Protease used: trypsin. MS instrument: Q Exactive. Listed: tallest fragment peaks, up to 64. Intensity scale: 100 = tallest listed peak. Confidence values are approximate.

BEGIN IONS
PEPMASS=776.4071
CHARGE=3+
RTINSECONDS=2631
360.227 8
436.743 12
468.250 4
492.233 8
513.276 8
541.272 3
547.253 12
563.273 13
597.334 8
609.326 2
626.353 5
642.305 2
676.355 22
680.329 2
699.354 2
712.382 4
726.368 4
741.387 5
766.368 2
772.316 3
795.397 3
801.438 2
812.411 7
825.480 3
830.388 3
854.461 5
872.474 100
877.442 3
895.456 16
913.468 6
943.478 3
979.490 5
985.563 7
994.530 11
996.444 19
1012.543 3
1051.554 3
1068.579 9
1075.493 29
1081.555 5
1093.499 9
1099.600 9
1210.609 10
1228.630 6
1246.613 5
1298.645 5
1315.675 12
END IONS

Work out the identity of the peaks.
y4 492.233 | y5 +A 563.273 | y6 +L 676.355 | y8 +PV 872.474 | y8++ 436.743 | y9 +L 985.563 | y10 +N 1099.600 | y12 +SE 1315.675 | b5 513.276 | b6 +L 626.353 | b7 +D 741.387 | b8 +A 812.411 | b9 +T 913.468 | b10 +V 1012.543 | b12 +SE 1228.630 | y8-H2O 854.461 | y12-NH3 1298.645 | y13-NH3++ 699.354 | b6-NH3 609.326 | b8-NH3 795.397 | b9-H2O 895.456 | b10-H2O 994.530 | b11-H2O 1081.555 | b12-H2O 1210.609

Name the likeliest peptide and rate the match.
VGENILDATVSENLPVLATDEK, high

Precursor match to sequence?
By calculation the m/z is 776.4041, which means an error of +3.9 ppm.

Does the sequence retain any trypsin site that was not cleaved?
No, none.